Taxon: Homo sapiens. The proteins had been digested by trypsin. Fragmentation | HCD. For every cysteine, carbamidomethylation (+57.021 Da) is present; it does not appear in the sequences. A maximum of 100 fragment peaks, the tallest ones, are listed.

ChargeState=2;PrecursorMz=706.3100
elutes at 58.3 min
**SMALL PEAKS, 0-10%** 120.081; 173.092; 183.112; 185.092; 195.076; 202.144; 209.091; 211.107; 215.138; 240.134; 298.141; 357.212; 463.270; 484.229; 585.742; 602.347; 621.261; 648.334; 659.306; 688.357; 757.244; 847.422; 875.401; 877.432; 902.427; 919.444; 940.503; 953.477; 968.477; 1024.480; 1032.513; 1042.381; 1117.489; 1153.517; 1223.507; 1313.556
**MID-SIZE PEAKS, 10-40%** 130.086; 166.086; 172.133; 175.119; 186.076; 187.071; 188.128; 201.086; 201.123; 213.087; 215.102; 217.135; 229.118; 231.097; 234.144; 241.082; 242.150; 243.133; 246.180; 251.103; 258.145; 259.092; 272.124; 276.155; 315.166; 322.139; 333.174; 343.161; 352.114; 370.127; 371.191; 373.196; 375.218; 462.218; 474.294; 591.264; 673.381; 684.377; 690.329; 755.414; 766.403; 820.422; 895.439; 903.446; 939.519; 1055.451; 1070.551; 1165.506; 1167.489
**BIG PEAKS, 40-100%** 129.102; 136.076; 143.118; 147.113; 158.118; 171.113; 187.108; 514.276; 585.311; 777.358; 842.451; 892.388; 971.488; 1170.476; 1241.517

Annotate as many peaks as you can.
147.113 -> y1 +K, 276.155 -> y2 +E, 333.174 -> y3 +G, 462.218 -> y4 +E, 591.264 -> y5 +E, 690.329 -> y6 +V, 777.358 -> y7 +S, 892.388 -> y8 +D, 1055.451 -> y9 +Y, 1170.476 -> y10 +N(+0.98), 585.742 -> y10^2+, 1241.517 -> y11 +A, 621.261 -> y11^2+, 171.113 -> b2 +AV, 242.150 -> b3 +A, 129.102 -> y1-H2O, 130.086 -> y1-NH3, 258.145 -> y2-H2O, 315.166 -> y3-H2O, 1223.507 -> y11-H2O, 143.118 -> a2, 136.076 -> immonium Y

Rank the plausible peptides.
AVAN(+0.98)YDSVEEGEK [almost certain]

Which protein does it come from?
Peroxisomal multifunctional enzyme type 2 (HSD17B4, P51659), residues 69 to 81.

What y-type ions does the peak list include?
y1, y2, y3, y4, y5, y6, y7, y8, y9, y10 and y11.